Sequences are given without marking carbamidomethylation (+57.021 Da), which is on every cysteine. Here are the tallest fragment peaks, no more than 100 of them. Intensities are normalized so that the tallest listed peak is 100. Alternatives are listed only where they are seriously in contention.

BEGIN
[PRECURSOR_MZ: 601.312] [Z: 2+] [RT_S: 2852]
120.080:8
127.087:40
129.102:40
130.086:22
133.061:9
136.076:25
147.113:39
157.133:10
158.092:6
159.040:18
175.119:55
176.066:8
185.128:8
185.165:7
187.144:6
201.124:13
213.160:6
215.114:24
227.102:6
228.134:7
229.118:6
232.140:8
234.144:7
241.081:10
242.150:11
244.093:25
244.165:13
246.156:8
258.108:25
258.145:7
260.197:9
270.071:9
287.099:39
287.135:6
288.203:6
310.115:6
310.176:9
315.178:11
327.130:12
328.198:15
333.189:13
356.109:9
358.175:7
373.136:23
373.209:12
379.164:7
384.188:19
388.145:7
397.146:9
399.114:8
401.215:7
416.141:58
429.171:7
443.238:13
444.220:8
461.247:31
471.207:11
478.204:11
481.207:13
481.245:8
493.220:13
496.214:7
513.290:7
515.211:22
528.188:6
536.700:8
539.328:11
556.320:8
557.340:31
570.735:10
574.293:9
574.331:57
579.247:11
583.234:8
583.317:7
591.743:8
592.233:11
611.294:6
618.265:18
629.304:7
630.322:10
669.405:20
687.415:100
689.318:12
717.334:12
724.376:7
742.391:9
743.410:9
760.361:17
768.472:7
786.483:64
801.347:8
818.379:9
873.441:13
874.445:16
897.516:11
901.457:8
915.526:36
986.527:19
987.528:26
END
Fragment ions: y1 +R = 175.119, y2 +G = 232.140, y3 +T = 333.189, y4 +Q = 461.247, y5 +L = 574.331, y6 +L = 687.415, y7 +V = 786.483, y8 +E = 915.526, b1 +[+43.0058]-D = 159.040, b2 +Q = 287.099, b3 +E = 416.141, b4 +V = 515.211, y1-NH3 = 158.092, y2-NH3 = 215.114, y3-H2O = 315.178, y4-H2O = 443.238, y4-NH3 = 444.220, y5-H2O = 556.320, y6-H2O = 669.405, y7-H2O = 768.472, y8-H2O = 897.516, y9-H2O^2 = 513.290, b2-NH3 = 270.071, b3-NH3 = 399.114, a3 = 388.145, int VL-CO = 185.165, int EV-CO = 201.124, int VL = 213.160, int EV = 229.118, int LQ = 242.150, int QE = 258.108, int QTG = 287.135
ID: [+43.0058]-DQEVLLQTGR, probability 99%
Elemental formula: C49H84N16O19; Share of listed intensity explained: 46%; Cleavages seen: 9 of 9; Protein's organism: Homo sapiens; Order not shown by the fragments: none

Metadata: Sample organism: Homo sapiens. Sample details: clinical group: histologically normal; time: adult; material: CD4+ T cells; extract: basic reversed-phase peptide fractionation; method: basic reversed-phase fractionation, LTQ Orbitrap Elite; fraction: 21. Digest: trypsin. MS2 fragmentation method: HCD.